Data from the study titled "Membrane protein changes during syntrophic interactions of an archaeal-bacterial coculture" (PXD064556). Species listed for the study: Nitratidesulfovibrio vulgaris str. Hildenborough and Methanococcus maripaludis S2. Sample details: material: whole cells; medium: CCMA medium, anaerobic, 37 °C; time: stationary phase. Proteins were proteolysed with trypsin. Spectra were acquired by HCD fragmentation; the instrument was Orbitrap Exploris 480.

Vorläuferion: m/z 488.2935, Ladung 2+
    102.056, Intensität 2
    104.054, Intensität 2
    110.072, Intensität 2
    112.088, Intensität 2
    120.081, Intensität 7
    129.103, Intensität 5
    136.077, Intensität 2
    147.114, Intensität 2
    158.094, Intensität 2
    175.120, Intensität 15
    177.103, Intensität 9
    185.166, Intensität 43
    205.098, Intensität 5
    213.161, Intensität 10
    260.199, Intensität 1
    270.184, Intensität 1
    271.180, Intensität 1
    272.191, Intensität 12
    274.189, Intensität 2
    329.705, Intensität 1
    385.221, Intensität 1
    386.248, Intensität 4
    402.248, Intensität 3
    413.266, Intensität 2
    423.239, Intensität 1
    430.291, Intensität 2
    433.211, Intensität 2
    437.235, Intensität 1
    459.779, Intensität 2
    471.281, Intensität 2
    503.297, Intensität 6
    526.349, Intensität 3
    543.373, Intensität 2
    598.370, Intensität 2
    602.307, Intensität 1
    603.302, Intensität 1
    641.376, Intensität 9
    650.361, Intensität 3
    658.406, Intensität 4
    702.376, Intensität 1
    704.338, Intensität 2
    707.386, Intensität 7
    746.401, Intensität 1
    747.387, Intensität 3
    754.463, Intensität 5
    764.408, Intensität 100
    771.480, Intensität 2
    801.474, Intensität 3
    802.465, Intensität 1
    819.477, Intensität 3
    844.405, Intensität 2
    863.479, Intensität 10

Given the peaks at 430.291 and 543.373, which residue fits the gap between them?
Difference 113.082, in line with leucine or isoleucine (L/I) (residue mass 113.084).

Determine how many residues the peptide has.
Peptide length = 8 residues.

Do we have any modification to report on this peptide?
Modifications to report: none.

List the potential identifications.
  GFIDIVRR - 99%

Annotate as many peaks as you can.
112.088 (imm. R-NH3), 120.081 (imm. F), 158.094 (y1-NH3), 175.120 (y1), 177.103 (a2), 205.098 (b2), 272.191 (y4²⁺), 329.705 (y5²⁺), 386.248 (y6²⁺), 413.266 (y3-NH3), 430.291 (y3), 433.211 (b4), 459.779 (y7²⁺), 526.349 (y4-NH3), 543.373 (y4), 641.376 (y5-NH3), 658.406 (y5), 754.463 (y6-NH3), 771.480 (y6), 801.474 (b7)

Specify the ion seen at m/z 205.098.
Assignment for m/z 205.098: b2, i.e. the first 2 residues (GF), charge 1+.

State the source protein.
Pyruvate carboxylase (DVU_1834, Q72B06, Nitratidesulfovibrio vulgaris), residues 1000 to 1007.

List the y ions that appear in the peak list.
y1, y3, y4, y5, y6 and y7.

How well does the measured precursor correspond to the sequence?
The calculated m/z equals 488.2904; accordingly, the error equals +6.4 ppm.